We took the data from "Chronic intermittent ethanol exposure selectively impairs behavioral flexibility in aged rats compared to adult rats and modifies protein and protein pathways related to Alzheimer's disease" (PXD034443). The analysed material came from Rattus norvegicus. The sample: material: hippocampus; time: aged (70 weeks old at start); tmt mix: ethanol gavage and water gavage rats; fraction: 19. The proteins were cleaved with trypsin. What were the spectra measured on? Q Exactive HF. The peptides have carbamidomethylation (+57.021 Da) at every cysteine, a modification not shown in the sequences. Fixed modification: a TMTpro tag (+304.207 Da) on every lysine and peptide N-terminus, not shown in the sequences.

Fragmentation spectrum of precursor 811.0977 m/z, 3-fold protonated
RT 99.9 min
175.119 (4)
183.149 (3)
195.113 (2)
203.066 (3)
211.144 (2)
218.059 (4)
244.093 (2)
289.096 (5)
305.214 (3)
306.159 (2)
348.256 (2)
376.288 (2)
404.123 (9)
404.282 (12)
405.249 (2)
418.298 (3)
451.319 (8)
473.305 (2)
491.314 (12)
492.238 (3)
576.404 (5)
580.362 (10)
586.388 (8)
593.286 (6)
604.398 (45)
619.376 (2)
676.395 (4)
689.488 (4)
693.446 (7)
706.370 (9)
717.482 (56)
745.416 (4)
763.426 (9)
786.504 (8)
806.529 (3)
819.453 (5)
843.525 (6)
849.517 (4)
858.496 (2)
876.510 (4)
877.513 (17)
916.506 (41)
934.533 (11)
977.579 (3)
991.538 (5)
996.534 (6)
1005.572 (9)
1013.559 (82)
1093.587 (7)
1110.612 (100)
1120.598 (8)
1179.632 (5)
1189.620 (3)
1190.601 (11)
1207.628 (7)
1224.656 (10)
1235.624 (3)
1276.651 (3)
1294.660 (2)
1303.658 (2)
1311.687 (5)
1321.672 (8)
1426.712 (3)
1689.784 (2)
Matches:
* VSLLCGADSNPPPLLTWMR | 99%
Molecular formula: C102[13C]7H176N26[15N]2O30S2
Precursor error: -0.5 ppm
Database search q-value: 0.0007
Protein match: Myelin-associated glycoprotein (Mag, P07722)
Position in protein: 257-275
Observed mass: 2430.271 Da
Specificity: one end was not made by the enzyme
Stretches of unproven order: none
Annotated peaks:
175.119 (4) y1
183.149 (3) int. PL-CO
195.113 (2) int. PP
203.066 (3) int. DS
211.144 (2) int. PL
218.059 (4) int. CG
244.093 (2) int. GAD
289.096 (5) int. CGA
305.214 (3) whole tag
306.159 (2) y2
348.256 (2) unassigned
376.288 (2) a1
404.123 (9) int. CGAD
404.282 (12) b1
405.249 (2) int. PPPL
418.298 (3) unassigned
451.319 (8) unassigned
473.305 (2) b2-H2O
491.314 (12) b2
492.238 (3) y3
576.404 (5) a3
580.362 (10) unassigned
586.388 (8) b3-H2O
593.286 (6) y4
604.398 (45) b3
619.376 (2) unassigned
676.395 (4) unassigned
689.488 (4) a4
693.446 (7) unassigned
706.370 (9) y5
717.482 (56) b4
745.416 (4) unassigned
763.426 (9) unassigned
786.504 (8) unassigned
806.529 (3) unassigned
819.453 (5) y6
843.525 (6) unassigned
849.517 (4) a5
858.496 (2) unassigned
876.510 (4) unassigned
877.513 (17) b5
916.506 (41) y7
934.533 (11) b6
977.579 (3) a7
991.538 (5) unassigned
996.534 (6) y8-NH3
1005.572 (9) b7
1013.559 (82) y8
1093.587 (7) y9-NH3
1110.612 (100) y9
1120.598 (8) b8
1179.632 (5) a9
1189.620 (3) b9-H2O
1190.601 (11) unassigned
1207.628 (7) b9
1224.656 (10) y10
1235.624 (3) unassigned
1276.651 (3) unassigned
1294.660 (2) y11-NH3
1303.658 (2) b10-H2O
1311.687 (5) y11
1321.672 (8) b10
1426.712 (3) y12
1689.784 (2) unassigned